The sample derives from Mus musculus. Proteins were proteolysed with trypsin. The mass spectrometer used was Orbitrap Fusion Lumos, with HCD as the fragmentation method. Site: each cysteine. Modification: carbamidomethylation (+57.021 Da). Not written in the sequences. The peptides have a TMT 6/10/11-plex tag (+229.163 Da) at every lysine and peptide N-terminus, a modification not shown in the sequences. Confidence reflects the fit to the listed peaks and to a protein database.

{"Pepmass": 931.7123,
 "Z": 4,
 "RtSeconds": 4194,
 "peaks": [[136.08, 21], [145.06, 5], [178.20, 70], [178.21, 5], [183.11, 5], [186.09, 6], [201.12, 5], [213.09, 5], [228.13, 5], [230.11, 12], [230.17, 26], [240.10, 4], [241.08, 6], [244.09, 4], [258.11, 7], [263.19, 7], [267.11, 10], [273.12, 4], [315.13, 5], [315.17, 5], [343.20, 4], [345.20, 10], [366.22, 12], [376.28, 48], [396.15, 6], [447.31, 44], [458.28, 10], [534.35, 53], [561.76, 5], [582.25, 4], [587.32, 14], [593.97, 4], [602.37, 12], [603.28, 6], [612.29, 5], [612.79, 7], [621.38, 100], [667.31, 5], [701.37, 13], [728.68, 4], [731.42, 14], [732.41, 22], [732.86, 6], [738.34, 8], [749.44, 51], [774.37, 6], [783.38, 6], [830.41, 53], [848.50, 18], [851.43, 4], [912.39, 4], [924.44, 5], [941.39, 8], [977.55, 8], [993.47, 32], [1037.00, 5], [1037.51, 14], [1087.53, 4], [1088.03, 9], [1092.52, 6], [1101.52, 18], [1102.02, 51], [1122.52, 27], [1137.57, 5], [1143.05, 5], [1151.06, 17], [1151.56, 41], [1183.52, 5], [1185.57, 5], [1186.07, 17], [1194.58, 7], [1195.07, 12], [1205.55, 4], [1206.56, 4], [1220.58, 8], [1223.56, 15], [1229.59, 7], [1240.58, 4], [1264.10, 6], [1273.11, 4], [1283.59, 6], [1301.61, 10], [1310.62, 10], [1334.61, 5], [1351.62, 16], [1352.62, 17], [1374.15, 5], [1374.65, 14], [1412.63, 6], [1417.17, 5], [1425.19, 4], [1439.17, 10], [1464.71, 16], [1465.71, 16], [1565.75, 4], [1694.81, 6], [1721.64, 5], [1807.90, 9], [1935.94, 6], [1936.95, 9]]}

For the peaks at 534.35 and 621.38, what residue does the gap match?
The spacing comes out at 87.03. That corresponds to serine (S), residue mass 87.03.

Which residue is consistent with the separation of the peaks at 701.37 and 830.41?
That is a gap of 129.04, so it matches glutamine (Q) with deamidation (residue mass 129.04).

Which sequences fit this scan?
{"DIENQ(+0.98)YETQITQIEHEVSSSGQEVQSSAK": "90%", "DIEN(+0.98)QYETQITQIEHEVSSSGQEVQSSAK": "10%"}

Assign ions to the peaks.
imm Y at 136.08, internal SG at 145.06, internal GQ at 186.09, internal VQ at 228.13, internal TQ at 230.11, tag ion at 230.17, internal QE-H2O at 240.10, internal EN at 244.09, internal QE at 258.11, internal EH at 267.11, internal SGQ at 273.12, internal GQE at 315.13, internal VQS at 315.17, internal TQI at 343.20, b1+ at 345.20, y5-H2O++ at 366.22, y1+ at 376.28, internal EHE at 396.15, y2+ at 447.31, b2+ at 458.28, y3+ at 534.35, b3+ at 587.32, y4+ at 621.38, b4+ at 701.37, y5-H2O+ at 731.42, y5-NH3+ at 732.41, y5+ at 749.44, b5+ at 830.41, y6+ at 848.50, y7+ at 977.55, b6+ at 993.47, b15++ at 1037.00, b16-H2O++ at 1092.52, b16++ at 1101.52, b7+ at 1122.52, b17++ at 1151.06, b17++ iso1 at 1151.56, b18-H2O++ at 1185.57, b18-NH3++ at 1186.07, b18++ at 1194.58, b18++ iso1 at 1195.07, b8-H2O+ at 1205.55, b8-H2O+ iso1 at 1206.56, b8+ at 1223.56, b21-NH3++ at 1301.61, b9+ at 1351.62, b9+ iso1 at 1352.62, b22++ at 1374.15, b22++ iso1 at 1374.65, b10+ at 1464.71, b10+ iso1 at 1465.71, b11+ at 1565.75, b14+ at 1935.94, b14+ iso1 at 1936.95

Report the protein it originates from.
Keratin, type I cytoskeletal 9 (KRT9, P35527, Homo sapiens), residues 340 to 368.

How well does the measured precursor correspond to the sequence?
Calculated m/z 931.7114 implies an error of +1.0 ppm.